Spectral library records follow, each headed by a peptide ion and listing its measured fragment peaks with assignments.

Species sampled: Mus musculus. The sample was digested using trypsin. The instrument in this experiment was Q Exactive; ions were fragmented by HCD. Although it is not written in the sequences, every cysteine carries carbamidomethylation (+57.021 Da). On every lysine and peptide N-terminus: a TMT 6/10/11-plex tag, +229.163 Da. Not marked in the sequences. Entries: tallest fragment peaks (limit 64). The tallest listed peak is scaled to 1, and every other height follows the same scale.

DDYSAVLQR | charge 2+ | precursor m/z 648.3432
101.071:0.13(imm. Q)  112.087:0.13(imm. R-NH3)
115.087:0.07  116.071:0.17
136.076:0.10(imm. Y)  154.061:0.08
157.109:0.07(y1-H2O)  158.092:0.21(y1-NH3)
175.119:1.00(y1)  176.160:0.06
186.153:0.06  188.159:0.07
195.077:0.07  225.123:0.06
226.118:0.06  230.170:0.60(cleaved tag)
242.150:0.16(int LQ)  248.180:0.06
251.114:0.06  252.098:0.07
268.140:0.10  269.124:0.12
273.212:0.13  286.151:0.24(y2-NH3)
303.177:0.06(y2)  343.253:0.08
345.197:0.34(b1)  346.658:0.05
376.275:0.10  382.209:0.10
388.238:0.09  394.227:0.06
399.235:0.11(y3-NH3)  416.261:0.06(y3)
448.671:0.08  460.224:0.79(b2)
472.298:0.09  515.329:0.07(y4)
531.276:0.06  609.245:0.07
623.286:0.13(b3)  627.253:0.05
639.334:0.05(prec-H2O²⁺)  673.399:0.09(y6)
674.354:0.55  682.323:0.06(a4)
692.309:0.17(b4-H2O)  693.265:0.06
710.319:0.31(b4)  753.362:0.13(a5)
763.345:0.18(b5-H2O)  781.356:0.80(b5)
787.438:0.06  836.462:0.52(y7)
852.429:0.11(a6)  856.460:0.05
880.424:0.50(b6)  951.489:0.26(y8)
993.509:0.12(b7)  1066.515:0.07
1121.544:0.06  1137.553:0.08
1138.552:0.24  1140.560:0.23
Match probability: 0.99